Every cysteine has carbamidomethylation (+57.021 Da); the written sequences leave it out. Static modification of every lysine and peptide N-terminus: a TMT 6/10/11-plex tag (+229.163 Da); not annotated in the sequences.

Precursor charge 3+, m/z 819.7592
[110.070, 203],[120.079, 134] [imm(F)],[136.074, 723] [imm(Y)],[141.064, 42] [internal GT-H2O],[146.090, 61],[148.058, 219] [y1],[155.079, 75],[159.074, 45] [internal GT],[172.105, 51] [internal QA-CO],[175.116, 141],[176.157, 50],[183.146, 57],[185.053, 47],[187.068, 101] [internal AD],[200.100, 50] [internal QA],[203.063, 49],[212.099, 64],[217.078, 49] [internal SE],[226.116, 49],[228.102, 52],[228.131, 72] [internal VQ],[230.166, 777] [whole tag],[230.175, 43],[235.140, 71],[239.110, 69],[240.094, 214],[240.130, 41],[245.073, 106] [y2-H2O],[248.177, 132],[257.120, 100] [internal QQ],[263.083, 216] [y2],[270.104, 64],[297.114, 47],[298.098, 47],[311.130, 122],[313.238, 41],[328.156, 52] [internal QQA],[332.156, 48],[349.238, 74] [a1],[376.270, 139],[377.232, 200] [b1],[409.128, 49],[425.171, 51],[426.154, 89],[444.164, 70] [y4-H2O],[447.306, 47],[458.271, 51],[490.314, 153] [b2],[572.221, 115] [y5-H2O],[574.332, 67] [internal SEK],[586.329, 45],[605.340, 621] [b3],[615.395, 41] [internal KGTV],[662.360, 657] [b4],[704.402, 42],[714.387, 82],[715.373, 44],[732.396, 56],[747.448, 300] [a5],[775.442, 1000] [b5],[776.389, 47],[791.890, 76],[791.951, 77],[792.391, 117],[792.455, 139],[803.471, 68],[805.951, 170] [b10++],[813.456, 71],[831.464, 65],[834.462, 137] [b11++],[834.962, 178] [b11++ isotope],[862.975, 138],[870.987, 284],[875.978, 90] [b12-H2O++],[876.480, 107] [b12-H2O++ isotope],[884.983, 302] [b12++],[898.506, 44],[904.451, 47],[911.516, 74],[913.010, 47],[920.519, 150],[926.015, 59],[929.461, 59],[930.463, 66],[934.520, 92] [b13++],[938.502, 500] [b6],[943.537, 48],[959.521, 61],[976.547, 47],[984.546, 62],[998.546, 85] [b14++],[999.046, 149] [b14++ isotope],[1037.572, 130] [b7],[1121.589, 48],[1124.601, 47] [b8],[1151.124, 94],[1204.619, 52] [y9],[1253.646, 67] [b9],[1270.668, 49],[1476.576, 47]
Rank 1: FLDGIYVSEKGTVQQADE
How sure: 99%
PTMs: only the fixed ones | Molecular formula: C104[13C]8H175N23[15N]2O36 | Calculated mass: 2456.2841 Da | Precursor mass error: -11.5 ppm | Explained intensity: 64% | Bonds covered: 16 of 17 | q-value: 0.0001 | Precursor neutral mass: 2456.256 Da | Residues whose order the peaks leave open: Q15-A16

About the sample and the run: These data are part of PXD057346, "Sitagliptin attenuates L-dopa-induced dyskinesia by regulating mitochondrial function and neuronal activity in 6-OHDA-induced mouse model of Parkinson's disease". Biological source: Mus musculus. Experimental condition: run type: fraction series; material: striatum; mixed conditions: vehicle + L-dopa and sitagliptin + L-dopa; fraction: fraction 01. Proteolytic enzyme: trypsin. MS2 spectra: HCD, acquired on Orbitrap Exploris 240.